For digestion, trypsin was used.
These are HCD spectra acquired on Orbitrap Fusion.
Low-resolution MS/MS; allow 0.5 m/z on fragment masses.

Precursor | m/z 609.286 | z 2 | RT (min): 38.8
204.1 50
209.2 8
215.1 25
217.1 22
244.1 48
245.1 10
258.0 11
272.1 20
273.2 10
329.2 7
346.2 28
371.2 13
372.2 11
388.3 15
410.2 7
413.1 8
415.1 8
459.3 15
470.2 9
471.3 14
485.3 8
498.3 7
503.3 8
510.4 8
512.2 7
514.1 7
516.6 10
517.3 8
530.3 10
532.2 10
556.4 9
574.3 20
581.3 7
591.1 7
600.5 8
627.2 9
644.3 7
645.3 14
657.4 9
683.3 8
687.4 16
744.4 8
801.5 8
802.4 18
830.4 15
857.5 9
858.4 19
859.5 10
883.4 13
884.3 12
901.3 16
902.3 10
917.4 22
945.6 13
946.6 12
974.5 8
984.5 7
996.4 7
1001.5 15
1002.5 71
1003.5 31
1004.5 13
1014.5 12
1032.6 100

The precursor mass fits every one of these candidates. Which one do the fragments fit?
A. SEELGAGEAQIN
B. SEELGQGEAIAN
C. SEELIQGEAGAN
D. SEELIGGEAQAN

Option: B; peptide: SEELGQGEAIAN.

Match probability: 0.99
Fragment annotation:
- 204.1: y2
- 346.2: b3
- 217.1: b2
- 574.3: y6
- 802.4: a8
- 901.3: b9
- 830.4: b8
- 388.3: y4
- 459.3: b4
- 1001.5: y10
- 883.4: b9-H2O
- 1014.5: b10
- 902.3: b9 13C
- 627.2: b6-NH3
- 683.3: b7-H2O
- 600.5: precursor-H2O²⁺
- 517.3: y5
- 984.5: y10-NH3
- 329.2: b3-NH3
- 498.3: b5-H2O
- 996.4: b10-H2O
- 644.3: b6